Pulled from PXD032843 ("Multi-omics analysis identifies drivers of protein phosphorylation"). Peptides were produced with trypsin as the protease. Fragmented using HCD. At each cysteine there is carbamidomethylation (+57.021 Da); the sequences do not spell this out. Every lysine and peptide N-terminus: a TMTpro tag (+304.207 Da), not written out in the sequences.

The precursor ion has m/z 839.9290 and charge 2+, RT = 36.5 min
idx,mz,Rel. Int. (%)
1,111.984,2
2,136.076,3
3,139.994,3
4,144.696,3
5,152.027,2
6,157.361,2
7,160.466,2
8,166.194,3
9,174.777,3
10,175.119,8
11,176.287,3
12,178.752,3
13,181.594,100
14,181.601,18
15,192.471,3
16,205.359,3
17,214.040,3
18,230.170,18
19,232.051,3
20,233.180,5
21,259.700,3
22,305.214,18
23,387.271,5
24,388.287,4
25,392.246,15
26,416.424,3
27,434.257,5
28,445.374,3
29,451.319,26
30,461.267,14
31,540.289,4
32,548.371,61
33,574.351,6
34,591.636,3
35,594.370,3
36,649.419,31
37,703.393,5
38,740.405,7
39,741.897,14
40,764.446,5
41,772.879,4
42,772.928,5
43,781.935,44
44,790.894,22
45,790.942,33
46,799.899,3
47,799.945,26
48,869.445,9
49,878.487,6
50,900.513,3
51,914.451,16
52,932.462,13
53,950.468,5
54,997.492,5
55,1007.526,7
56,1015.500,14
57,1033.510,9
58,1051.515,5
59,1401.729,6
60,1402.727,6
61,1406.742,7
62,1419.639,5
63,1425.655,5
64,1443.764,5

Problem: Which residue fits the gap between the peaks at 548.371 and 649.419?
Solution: Measured gap 101.048 versus residue mass 101.048: a match to threonine (T).

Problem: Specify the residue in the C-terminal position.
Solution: Lysine (K).

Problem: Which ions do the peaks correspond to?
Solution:
451.319  y1
548.371  y2
649.419  y3
764.446  y4
878.487  y5
1007.526  y6
392.246  b1
461.267  b2-H3PO4
574.351  b3-H3PO4
703.393  b4-H3PO4
932.462  b6-H3PO4
1033.510  b7-H3PO4
790.942  parent-H3PO4^2
305.214  whole tag

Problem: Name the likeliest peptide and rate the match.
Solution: SS[+79.9663]LENDTPK
Probability correct: 98%
Other possibilities: none in contention

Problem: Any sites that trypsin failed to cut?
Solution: Missed sites: 0.